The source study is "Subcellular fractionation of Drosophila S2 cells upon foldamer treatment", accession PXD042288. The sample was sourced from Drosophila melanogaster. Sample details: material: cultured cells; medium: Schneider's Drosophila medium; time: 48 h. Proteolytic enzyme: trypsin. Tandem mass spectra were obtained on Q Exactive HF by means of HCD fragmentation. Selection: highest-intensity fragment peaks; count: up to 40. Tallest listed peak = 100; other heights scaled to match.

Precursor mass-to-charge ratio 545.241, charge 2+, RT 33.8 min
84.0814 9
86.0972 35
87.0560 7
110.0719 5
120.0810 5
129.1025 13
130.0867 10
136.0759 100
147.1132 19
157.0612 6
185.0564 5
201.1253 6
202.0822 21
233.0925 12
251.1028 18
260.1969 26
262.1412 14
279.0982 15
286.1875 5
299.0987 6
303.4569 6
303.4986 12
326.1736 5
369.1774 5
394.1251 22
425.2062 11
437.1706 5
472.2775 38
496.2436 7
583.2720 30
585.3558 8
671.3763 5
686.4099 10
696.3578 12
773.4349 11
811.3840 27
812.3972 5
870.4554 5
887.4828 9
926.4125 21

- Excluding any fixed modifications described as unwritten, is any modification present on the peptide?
  No modification to report.

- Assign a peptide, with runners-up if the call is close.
  - YDDISAYDK (confidence 0.99)

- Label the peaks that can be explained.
  y1 147.11, y2 262.14, y3 425.21, y4 496.24, y5 583.27, y6 696.36, y7 811.38, y8 926.41, b2 279.10, b3 394.13, y1-H2O 129.10, y1-NH3 130.09, a2 251.10, int IS 201.13, int SAYD 437.17, immonium K-NH3 84.08, immonium L/I 86.10, immonium Y 136.08

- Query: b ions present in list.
  b2 and b3.

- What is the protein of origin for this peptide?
  RE02581p (Nrd1, Q5U158), residues 542 to 550.

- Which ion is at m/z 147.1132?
  The m/z 147.1132 peak is y1, meaning the last residue (K), charge 1+.